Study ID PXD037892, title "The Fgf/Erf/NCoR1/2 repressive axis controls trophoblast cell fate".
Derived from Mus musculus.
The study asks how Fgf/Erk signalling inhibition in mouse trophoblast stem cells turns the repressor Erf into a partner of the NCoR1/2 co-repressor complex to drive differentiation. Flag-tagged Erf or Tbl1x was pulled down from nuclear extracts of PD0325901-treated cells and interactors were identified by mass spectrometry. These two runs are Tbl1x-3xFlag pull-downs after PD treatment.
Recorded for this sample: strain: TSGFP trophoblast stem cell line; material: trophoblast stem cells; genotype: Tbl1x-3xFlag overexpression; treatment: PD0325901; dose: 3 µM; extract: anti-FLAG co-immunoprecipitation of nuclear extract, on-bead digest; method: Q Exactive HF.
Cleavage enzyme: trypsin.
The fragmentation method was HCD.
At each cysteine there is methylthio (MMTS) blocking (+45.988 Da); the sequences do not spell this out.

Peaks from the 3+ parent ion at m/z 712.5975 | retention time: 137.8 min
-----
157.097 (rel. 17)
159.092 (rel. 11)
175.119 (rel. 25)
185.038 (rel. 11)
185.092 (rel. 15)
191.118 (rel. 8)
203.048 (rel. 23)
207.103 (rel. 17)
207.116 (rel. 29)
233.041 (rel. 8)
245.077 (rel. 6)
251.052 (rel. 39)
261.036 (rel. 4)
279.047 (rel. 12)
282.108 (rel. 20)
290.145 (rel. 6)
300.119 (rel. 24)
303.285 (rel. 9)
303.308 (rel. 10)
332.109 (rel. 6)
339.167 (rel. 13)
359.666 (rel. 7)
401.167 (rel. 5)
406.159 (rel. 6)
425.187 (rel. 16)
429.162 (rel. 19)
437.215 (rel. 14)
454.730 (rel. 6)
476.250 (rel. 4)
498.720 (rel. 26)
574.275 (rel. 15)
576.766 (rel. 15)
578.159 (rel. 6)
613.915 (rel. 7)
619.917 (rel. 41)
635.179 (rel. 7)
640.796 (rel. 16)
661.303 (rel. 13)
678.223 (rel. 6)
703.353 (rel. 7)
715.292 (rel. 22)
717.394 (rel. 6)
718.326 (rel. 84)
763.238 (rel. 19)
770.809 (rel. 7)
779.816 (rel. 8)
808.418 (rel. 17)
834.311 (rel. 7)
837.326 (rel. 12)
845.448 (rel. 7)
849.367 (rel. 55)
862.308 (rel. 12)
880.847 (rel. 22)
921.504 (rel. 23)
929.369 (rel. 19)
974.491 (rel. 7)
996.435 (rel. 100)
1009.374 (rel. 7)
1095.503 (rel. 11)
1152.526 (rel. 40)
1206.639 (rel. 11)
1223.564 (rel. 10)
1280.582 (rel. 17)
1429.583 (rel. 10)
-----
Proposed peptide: ECPSDECGAGVFMGSHFDR
Certainty: almost certain
PTMs: only the fixed ones; Precursor mass error: +1.5 ppm; Matched intensity: 73%; Bonds covered: 17 of 18; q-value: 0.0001; Protein: Ubiquitin-ribosomal protein eS31 fusion protein (Rps27a, P62983); Position in protein: 120-138; Neutral mass: 2134.771 Da
Assigned peaks:
-----
157.097 (rel. 17) = int GV
159.092 (rel. 11) = ?
175.119 (rel. 25) = y(1)
185.038 (rel. 11) = ?
185.092 (rel. 15) = int PS
191.118 (rel. 8) = ?
203.048 (rel. 23) = ?
207.103 (rel. 17) = ?
207.116 (rel. 29) = ?
233.041 (rel. 8) = ?
245.077 (rel. 6) = int DE
251.052 (rel. 39) = a(2)
261.036 (rel. 4) = b(2)-H2O
279.047 (rel. 12) = b(2)
282.108 (rel. 20) = int PSD-H2O
290.145 (rel. 6) = y(2)
300.119 (rel. 24) = int PSD
303.285 (rel. 9) = ?
303.308 (rel. 10) = ?
332.109 (rel. 6) = int SDE
339.167 (rel. 13) = ?
359.666 (rel. 7) = y(6)²⁺
401.167 (rel. 5) = ?
406.159 (rel. 6) = ?
425.187 (rel. 16) = y(7)²⁺
429.162 (rel. 19) = int PSDE
437.215 (rel. 14) = y(3)
454.730 (rel. 6) = ?
476.250 (rel. 4) = ?
498.720 (rel. 26) = y(8)²⁺
574.275 (rel. 15) = y(4)
576.766 (rel. 15) = y(10)²⁺
578.159 (rel. 6) = b(5)
613.915 (rel. 7) = ?
619.917 (rel. 41) = y(17)³⁺
635.179 (rel. 7) = int PSDECG
640.796 (rel. 16) = y(12)²⁺
661.303 (rel. 13) = y(5)
678.223 (rel. 6) = ?
703.353 (rel. 7) = ?
715.292 (rel. 22) = y(13)²⁺
717.394 (rel. 6) = ?
718.326 (rel. 84) = y(6)
763.238 (rel. 19) = ?
770.809 (rel. 7) = y(14)-H2O²⁺
779.816 (rel. 8) = y(14)²⁺
808.418 (rel. 17) = ?
834.311 (rel. 7) = ?
837.326 (rel. 12) = y(15)²⁺
845.448 (rel. 7) = ?
849.367 (rel. 55) = y(7)
862.308 (rel. 12) = ?
880.847 (rel. 22) = y(16)²⁺
921.504 (rel. 23) = ?
929.369 (rel. 19) = y(17)²⁺
974.491 (rel. 7) = ?
996.435 (rel. 100) = y(8)
1009.374 (rel. 7) = ?
1095.503 (rel. 11) = y(9)
1152.526 (rel. 40) = y(10)
1206.639 (rel. 11) = ?
1223.564 (rel. 10) = y(11)
1280.582 (rel. 17) = y(12)
1429.583 (rel. 10) = y(13)
-----